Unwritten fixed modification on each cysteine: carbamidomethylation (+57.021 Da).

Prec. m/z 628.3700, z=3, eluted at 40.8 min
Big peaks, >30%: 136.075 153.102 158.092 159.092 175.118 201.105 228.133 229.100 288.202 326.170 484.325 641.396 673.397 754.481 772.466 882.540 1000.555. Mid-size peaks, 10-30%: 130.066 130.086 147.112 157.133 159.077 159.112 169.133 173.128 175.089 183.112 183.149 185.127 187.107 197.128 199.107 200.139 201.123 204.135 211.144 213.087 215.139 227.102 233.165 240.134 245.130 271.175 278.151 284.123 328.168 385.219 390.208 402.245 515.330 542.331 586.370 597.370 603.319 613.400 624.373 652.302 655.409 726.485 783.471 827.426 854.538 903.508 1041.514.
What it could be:
  [Acetyl]-VSLKTALQPMVSALNIR (fairly high, 90%)
Formula: C83H147N23O24S
Theoretical neutral mass: 1882.0710 Da
Precursor error: +9.1 ppm
Intensity explained: 30%
Bond coverage: 9 of 16
From protein: Uromodulin (UMOD, P07911)
Location: 433-449
Taxon: Homo sapiens
Residues the ladder does not order: V1-Q8
Peak annotations: {"y1-NH3": 158.092, "y1": 175.118, "a2": 201.123, "y2-NH3": 271.175, "y2": 288.202, "int PMV": 328.168, "y3-NH3": 385.219, "y3": 402.245, "y4": 515.330, "y5": 586.370, "b6-H2O": 624.373, "y6": 673.397, "y7": 772.466, "y8": 903.508, "y9": 1000.555}

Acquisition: The sample was taken from Homo sapiens. Sample conditions: material: urinary exosomes. For digestion, trypsin was used. Which fragmentation method? HCD.